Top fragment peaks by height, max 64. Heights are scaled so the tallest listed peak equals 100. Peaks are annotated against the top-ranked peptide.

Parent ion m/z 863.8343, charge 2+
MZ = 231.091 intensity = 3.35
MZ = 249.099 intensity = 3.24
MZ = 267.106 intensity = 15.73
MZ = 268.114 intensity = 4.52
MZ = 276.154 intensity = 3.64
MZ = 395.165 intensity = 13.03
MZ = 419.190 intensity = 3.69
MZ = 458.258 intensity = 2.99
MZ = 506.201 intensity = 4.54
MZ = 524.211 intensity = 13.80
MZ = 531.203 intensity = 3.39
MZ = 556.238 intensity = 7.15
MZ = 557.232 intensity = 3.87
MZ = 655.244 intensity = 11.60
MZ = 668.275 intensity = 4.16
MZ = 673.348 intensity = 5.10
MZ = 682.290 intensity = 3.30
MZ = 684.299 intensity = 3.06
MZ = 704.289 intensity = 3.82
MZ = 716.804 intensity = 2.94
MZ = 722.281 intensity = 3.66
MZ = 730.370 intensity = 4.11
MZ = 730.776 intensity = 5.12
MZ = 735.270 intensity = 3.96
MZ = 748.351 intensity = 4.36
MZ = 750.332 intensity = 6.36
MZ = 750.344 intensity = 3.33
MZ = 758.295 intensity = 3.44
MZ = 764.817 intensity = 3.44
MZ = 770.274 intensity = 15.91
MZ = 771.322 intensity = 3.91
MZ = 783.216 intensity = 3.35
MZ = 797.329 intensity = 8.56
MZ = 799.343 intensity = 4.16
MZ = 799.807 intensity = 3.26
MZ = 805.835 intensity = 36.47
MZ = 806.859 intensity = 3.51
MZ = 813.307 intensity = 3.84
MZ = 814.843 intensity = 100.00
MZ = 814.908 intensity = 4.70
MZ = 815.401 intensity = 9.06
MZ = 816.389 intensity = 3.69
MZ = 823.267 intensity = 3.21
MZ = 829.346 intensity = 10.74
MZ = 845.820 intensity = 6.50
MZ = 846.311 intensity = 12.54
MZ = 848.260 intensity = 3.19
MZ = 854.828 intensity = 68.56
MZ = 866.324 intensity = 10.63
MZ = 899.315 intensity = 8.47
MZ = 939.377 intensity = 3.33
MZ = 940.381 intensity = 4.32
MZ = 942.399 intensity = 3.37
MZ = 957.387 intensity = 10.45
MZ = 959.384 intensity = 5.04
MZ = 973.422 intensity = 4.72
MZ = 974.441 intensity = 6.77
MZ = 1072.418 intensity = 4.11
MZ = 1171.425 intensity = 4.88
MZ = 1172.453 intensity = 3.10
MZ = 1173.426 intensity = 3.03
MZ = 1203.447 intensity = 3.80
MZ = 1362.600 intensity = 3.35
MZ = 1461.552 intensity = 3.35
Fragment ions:
276.154 → y2 +EK
556.238 → y4 +S(+79.97)L
684.299 → y5 +Q
771.322 → y6 +S
957.387 → y8 +EG
1072.418 → y9 +D
1203.447 → y10 +M
730.776 → y12^2 +QE
267.106 → b2 +EH
395.165 → b3 +Q
524.211 → b4 +E
655.244 → b5 +M
770.274 → b6 +D
899.315 → b7 +E
1171.425 → b10 +GSQ
458.258 → y4-H3PO4
673.348 → y6-H3PO4
730.370 → y7-H3PO4
939.377 → y8-H2O
940.381 → y8-NH3
974.441 → y9-H3PO4
1362.600 → y12-H3PO4
722.281 → y12-NH3^2
750.332 → y13-H3PO4^2
249.099 → b2-H2O
506.201 → b4-H2O
814.843 → precursor-H3PO4^2
854.828 → precursor-H2O^2
What it could be:
  EHQEMDEGSQS(+79.97)LEK (99%)
Mods: phosphorylation on S11
Calculated mass: 1725.6553 Da
Explained intensity: 63%
Backbone bonds with an ion: 10 of 13
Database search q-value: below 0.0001
Protein's organism: Homo sapiens
Precursor neutral mass: 1725.654 Da

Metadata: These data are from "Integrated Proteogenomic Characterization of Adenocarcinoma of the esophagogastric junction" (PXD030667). The sample material stems from Homo sapiens. Protein cleavage by trypsin. Run on autoflex.